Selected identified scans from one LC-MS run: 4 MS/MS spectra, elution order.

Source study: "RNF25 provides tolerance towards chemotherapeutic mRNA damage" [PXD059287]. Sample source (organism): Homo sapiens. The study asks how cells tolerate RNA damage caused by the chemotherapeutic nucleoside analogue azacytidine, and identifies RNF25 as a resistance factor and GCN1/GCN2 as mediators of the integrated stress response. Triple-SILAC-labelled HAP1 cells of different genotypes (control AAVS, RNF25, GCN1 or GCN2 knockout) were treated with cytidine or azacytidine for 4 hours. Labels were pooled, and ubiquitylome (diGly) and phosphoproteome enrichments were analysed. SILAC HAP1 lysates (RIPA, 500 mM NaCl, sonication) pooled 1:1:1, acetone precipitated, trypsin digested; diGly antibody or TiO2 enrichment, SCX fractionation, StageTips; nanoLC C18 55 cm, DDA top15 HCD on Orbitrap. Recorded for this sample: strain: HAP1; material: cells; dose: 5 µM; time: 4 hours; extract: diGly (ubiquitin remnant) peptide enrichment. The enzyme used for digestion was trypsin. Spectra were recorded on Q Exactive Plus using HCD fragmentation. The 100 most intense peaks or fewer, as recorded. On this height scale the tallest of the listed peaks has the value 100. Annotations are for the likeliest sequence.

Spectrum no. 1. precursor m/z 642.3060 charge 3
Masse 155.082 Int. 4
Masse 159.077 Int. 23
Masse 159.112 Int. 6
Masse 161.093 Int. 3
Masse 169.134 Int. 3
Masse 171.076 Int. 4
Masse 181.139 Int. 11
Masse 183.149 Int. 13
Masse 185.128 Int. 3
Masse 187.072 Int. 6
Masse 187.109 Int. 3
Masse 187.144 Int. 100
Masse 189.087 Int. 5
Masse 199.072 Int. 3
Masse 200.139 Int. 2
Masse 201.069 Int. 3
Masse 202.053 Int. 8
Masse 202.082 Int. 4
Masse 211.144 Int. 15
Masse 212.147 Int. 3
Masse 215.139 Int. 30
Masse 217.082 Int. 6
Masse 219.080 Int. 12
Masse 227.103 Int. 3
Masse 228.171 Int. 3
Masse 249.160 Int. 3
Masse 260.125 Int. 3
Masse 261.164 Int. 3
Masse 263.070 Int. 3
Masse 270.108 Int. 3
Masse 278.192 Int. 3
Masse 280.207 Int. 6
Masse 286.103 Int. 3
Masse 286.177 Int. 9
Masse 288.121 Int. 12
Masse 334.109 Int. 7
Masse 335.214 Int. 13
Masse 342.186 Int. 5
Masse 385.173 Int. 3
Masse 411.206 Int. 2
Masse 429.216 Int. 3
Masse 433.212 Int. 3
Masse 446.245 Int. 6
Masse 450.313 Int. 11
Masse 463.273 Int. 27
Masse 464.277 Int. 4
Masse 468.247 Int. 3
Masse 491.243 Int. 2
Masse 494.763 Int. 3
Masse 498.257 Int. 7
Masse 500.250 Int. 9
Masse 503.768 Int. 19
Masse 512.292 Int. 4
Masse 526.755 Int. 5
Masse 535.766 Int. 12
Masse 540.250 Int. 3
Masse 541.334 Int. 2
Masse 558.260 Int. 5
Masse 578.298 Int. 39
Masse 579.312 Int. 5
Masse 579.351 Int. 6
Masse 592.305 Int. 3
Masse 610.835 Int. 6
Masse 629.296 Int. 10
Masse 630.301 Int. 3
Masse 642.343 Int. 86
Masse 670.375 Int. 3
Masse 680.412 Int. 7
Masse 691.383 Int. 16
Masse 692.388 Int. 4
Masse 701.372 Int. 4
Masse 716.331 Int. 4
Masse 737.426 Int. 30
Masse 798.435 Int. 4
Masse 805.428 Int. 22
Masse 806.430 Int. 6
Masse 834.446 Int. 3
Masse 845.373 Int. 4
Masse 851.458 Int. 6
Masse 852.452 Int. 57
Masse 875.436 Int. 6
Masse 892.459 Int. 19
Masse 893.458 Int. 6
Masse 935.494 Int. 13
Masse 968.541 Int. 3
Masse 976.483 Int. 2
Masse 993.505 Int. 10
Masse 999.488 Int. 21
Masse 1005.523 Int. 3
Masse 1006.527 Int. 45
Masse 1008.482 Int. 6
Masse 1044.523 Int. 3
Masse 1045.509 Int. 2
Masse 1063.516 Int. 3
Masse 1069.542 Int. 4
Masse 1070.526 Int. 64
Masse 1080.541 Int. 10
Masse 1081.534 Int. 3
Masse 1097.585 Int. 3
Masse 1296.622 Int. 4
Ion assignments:
| m/z | ion |
|---|---|
| 181.139 | y1 +R[+6.0201] |
| 278.192 | y2 +P |
| 335.214 | y3 +G |
| 463.273 | y4 +Q |
| 578.298 | y5 +D |
| 691.383 | y6 +I |
| 805.428 | y7 +N |
| 892.459 | y8 +S |
| 993.505 | y9 +T |
| 1080.541 | y10 +S |
| 1296.622 | y12 +SE |
| 159.077 | b2 +TG |
| 288.121 | b3 +E |
| 385.173 | b4 +P |
| 498.257 | b5 +L |
| 629.296 | b6 +M |
| 716.331 | b7 +S |
| 845.373 | b8 +E |
| 261.164 | y2-NH3 |
| 446.245 | y4-NH3 |
| 875.436 | y8-NH3 |
| 976.483 | y9-NH3 |
| 1063.516 | y10-NH3 |
| 270.108 | b3-H2O |
| 260.125 | a3 |
| 342.186 | int. PLM |
| 429.216 | int. PLMS |
| 558.260 | int. PLMSE |
| 464.277 | y4 13C |
| 630.301 | b6 13C |
| 692.388 | y6 13C |
| 806.430 | y7 13C |
| 893.458 | y8 13C |
Rank 1: TGEPLMSESTSNIDQGPR[+6.0201]
Posterior probability: 99%
Precursor mass error: +1.2 ppm
Residues the ladder does not order: T1-G2

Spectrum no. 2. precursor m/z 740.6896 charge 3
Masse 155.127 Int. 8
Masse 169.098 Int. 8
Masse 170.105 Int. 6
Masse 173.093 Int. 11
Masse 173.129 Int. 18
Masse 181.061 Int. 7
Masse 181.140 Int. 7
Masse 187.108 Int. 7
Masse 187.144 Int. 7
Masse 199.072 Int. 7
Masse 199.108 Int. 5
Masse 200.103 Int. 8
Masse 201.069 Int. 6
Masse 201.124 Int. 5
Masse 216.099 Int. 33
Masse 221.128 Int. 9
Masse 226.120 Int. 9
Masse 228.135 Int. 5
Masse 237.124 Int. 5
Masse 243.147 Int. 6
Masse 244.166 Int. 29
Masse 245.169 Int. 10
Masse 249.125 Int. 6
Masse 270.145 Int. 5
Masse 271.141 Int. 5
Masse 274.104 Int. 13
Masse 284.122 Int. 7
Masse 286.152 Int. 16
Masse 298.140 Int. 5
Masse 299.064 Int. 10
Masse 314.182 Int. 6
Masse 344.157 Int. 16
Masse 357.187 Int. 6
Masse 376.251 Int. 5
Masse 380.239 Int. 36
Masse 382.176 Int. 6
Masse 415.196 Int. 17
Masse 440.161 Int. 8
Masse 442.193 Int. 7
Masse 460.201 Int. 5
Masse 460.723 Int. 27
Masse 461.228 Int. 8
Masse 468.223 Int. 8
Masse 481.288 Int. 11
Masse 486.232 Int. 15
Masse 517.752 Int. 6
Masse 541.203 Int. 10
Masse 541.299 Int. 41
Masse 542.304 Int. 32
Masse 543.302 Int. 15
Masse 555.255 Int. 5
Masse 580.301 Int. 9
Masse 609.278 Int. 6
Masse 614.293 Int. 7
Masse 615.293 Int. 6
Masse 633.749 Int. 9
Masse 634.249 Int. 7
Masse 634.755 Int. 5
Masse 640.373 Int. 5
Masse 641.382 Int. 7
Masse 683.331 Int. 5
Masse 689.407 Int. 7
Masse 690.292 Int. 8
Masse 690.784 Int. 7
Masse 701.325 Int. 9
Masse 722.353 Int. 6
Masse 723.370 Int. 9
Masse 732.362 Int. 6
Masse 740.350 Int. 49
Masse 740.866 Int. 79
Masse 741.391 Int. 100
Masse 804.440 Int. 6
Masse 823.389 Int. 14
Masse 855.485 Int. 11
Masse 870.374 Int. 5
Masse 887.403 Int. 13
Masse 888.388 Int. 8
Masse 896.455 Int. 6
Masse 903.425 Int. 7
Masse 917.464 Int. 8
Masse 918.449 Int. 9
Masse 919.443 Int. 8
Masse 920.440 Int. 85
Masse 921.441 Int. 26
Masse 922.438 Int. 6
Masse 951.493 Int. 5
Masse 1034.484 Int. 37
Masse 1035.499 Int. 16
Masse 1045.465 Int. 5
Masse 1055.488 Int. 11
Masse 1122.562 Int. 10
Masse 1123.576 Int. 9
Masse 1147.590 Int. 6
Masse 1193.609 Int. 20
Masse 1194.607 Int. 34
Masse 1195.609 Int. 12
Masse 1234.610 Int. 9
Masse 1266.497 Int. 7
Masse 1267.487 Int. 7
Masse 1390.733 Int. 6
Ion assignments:
| m/z | ion |
|---|---|
| 155.127 | y1 +K[+8.0142] |
| 380.239 | y3 +PQ |
| 481.288 | y4 +T |
| 823.389 | y6 +C[+125.0477]N |
| 920.440 | y7 +P |
| 460.723 | y7(2+) |
| 1034.484 | y8 +N |
| 517.752 | y8(2+) |
| 1234.610 | y10 +SL |
| 903.425 | y16(2+) |
| 216.099 | b2 +SQ |
| 344.157 | b3 +Q |
| 415.196 | b4 +A |
| 486.232 | b5 +A |
| 614.293 | b6 +Q |
| 701.325 | b7 +S |
| 199.072 | b2-NH3 |
| 468.223 | b5-H2O |
| 1055.488 | b11-H2O |
| 271.141 | int. QAA |
| 274.104 | int. SAD |
| 440.161 | int. NPC[+125.0477] |
| 461.228 | y7(2+) 13C |
| 921.441 | y7 13C |
| 922.438 | y7 13C2 |
Rank 1: SQQAAQSADVSLNPC[+125.0477]NTPQK[+8.0142]
Posterior probability: 90%

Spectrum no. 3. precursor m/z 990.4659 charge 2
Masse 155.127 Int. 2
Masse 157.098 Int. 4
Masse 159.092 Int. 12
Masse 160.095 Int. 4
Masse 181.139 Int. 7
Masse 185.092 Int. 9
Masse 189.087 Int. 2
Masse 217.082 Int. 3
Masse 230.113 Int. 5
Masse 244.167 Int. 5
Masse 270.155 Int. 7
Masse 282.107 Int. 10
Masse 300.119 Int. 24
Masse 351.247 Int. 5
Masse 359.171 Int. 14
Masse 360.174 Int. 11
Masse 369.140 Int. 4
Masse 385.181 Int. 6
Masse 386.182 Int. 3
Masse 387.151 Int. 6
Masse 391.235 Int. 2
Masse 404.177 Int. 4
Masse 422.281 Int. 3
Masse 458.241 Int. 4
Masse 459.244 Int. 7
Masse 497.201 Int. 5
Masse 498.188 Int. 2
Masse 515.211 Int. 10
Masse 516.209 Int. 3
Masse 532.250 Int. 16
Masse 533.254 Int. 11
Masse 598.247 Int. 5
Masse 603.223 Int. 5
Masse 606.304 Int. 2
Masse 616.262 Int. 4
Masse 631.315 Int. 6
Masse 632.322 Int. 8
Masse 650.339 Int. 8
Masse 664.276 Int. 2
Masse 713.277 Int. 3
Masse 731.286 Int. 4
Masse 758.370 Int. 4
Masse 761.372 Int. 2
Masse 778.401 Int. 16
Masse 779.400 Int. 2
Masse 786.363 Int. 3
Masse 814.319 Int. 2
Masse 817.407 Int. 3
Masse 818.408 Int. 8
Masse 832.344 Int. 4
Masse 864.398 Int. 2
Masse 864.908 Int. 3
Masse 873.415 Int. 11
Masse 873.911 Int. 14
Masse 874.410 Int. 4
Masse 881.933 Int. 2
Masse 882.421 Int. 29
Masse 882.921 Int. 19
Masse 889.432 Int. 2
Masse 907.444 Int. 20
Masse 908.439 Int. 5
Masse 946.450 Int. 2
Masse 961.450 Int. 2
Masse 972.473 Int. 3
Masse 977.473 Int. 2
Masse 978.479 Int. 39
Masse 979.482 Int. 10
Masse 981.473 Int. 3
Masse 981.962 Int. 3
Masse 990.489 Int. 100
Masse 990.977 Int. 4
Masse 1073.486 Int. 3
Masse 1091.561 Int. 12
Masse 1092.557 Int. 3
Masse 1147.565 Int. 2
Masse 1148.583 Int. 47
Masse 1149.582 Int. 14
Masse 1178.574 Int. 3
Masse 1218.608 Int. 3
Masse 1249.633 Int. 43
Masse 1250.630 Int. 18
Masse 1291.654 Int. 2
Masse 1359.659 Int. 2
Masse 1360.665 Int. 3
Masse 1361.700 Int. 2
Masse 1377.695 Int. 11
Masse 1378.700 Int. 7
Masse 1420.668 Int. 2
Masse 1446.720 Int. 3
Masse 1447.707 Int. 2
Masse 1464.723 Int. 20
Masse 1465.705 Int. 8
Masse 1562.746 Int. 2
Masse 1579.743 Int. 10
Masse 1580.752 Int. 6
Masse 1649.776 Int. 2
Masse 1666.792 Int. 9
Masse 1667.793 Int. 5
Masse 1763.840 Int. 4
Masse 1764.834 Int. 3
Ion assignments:
| m/z | ion |
|---|---|
| 181.139 | y1 +R[+6.0201] |
| 351.247 | y3 +GI |
| 422.281 | y4 +A |
| 650.339 | y5 +C[+125.0477] |
| 778.401 | y6 +Q |
| 907.444 | y7 +E |
| 978.479 | y8 +A |
| 1091.561 | y9 +L |
| 1148.583 | y10 +G |
| 1249.633 | y11 +T |
| 1377.695 | y12 +Q |
| 1464.723 | y13 +S |
| 1579.743 | y14 +D |
| 1666.792 | y15 +S |
| 1763.840 | y16 +P |
| 882.421 | y16(2+) |
| 217.082 | b2 +TD |
| 603.223 | b6 |
| 731.286 | b7 +Q |
| 832.344 | b8 +T |
| 1073.486 | b11 +GLA |
| 761.372 | y6-NH3 |
| 889.432 | y7-H2O |
| 961.450 | y8-NH3 |
| 1360.665 | y12-NH3 |
| 1446.720 | y13-H2O |
| 1562.746 | y14-NH3 |
| 1649.776 | y15-NH3 |
| 873.415 | y16-H2O(2+) |
| 873.911 | y16-NH3(2+) |
| 498.188 | b5-H2O |
| 713.277 | b7-H2O |
| 814.319 | b8-H2O |
| 189.087 | a2 |
| 157.098 | int. PS-CO |
| 185.092 | int. PS |
| 230.113 | int. QT |
| 282.107 | int. DPS-H2O |
| 300.119 | int. DPS |
| 387.151 | int. PSDS |
| 515.211 | int. PSDSQ |
| 616.262 | int. PSDSQT |
| 779.400 | y6 13C |
| 874.410 | y16-NH3(2+) 13C |
| 882.921 | y16(2+) 13C |
| 908.439 | y7 13C |
| 979.482 | y8 13C |
| 1092.557 | y9 13C |
| 1149.582 | y10 13C |
| 1250.630 | y11 13C |
| 1378.700 | y12 13C |
| 1580.752 | y14 13C |
| 1667.793 | y15 13C |
| 1764.834 | y16 13C |
Rank 1: TDPSDSQTGLAEQC[+125.0477]AGIR[+6.0201]
Posterior probability: 90%

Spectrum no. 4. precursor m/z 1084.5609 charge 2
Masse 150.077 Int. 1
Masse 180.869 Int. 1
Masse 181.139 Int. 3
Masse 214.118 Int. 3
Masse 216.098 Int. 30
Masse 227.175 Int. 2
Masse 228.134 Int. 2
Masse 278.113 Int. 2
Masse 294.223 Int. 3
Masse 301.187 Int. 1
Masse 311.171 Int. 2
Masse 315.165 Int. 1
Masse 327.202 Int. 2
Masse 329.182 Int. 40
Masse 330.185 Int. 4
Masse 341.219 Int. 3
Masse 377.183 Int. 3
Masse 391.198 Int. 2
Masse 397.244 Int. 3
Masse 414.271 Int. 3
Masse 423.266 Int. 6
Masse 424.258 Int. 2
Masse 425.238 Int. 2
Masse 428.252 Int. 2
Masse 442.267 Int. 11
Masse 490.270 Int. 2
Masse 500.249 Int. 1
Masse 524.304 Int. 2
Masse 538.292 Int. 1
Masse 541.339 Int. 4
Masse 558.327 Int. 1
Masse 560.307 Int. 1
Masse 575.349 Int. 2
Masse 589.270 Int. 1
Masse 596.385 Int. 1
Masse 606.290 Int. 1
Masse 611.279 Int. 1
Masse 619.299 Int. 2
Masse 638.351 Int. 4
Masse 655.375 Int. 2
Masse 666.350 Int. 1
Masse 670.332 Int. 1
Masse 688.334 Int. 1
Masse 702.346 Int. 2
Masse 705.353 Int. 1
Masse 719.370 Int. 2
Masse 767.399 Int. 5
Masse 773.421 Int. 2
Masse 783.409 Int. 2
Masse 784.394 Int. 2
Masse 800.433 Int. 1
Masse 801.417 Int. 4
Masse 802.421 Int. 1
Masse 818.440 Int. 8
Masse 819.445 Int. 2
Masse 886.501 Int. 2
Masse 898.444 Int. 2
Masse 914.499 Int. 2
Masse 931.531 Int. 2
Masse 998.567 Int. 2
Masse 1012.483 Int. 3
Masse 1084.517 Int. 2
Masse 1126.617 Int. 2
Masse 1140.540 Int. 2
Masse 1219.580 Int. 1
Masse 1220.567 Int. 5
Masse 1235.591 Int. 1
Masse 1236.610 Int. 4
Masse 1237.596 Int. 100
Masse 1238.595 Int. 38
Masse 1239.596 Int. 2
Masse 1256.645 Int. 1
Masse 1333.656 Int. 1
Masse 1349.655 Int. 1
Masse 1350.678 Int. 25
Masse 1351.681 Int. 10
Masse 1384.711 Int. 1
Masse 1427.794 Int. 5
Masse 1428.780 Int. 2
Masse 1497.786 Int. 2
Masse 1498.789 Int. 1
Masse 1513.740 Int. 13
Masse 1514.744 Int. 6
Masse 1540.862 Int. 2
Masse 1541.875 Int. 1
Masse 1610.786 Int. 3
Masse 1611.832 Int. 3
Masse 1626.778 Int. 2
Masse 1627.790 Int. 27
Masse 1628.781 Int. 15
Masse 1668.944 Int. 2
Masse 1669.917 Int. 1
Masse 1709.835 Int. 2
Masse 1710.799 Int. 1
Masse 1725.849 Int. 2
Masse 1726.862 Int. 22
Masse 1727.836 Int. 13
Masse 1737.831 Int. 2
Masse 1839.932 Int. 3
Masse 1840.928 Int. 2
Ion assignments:
| m/z | ion |
|---|---|
| 181.139 | y1 +R[+6.0201] |
| 294.223 | y2 +L |
| 423.266 | y3 +E |
| 538.292 | y4 +D |
| 666.350 | y5 +Q |
| 767.399 | y6 +T |
| 898.444 | y7 +M |
| 1012.483 | y8 +N |
| 1140.540 | y9 +Q |
| 1237.596 | y10 +P |
| 619.299 | y10(2+) |
| 1350.678 | y11 +L |
| 1513.740 | y12 +Y |
| 1627.790 | y13 +N |
| 1726.862 | y14 +V |
| 1839.932 | y15 +I |
| 216.098 | b2 +TN |
| 329.182 | b3 +L |
| 442.267 | b4 +I |
| 541.339 | b5 +V |
| 655.375 | b6 +N |
| 818.440 | b7 +Y |
| 931.531 | b8 +L |
| 1219.580 | y10-H2O |
| 1220.567 | y10-NH3 |
| 1333.656 | y11-NH3 |
| 1709.835 | y14-NH3 |
| 311.171 | b3-H2O |
| 424.258 | b4-H2O |
| 425.238 | b4-NH3 |
| 524.304 | b5-NH3 |
| 638.351 | b6-NH3 |
| 800.433 | b7-H2O |
| 801.417 | b7-NH3 |
| 914.499 | b8-NH3 |
| 1727.836 | b15-H2O |
| 301.187 | a3 |
| 414.271 | a4 |
| 214.118 | int. VN |
| 227.175 | int. LI |
| 228.134 | int. NL |
| 278.113 | int. NY |
| 327.202 | int. IVN |
| 341.219 | int. NLI |
| 377.183 | int. VNY |
| 391.198 | int. NYL |
| 490.270 | int. IVNY |
| 330.185 | b3 13C |
| 802.421 | b7-NH3 13C |
| 819.445 | b7 13C |
| 1238.595 | y10 13C |
| 1239.596 | y10 13C2 |
| 1351.681 | y11 13C |
| 1514.744 | y12 13C |
| 1628.781 | y13 13C |
| 1840.928 | y15 13C |
Rank 1: TNLIVNYLPQNMTQDELR[+6.0201]
Posterior probability: 99%
Precursor mass error: +1.6 ppm
Residues the ladder does not order: T1-N2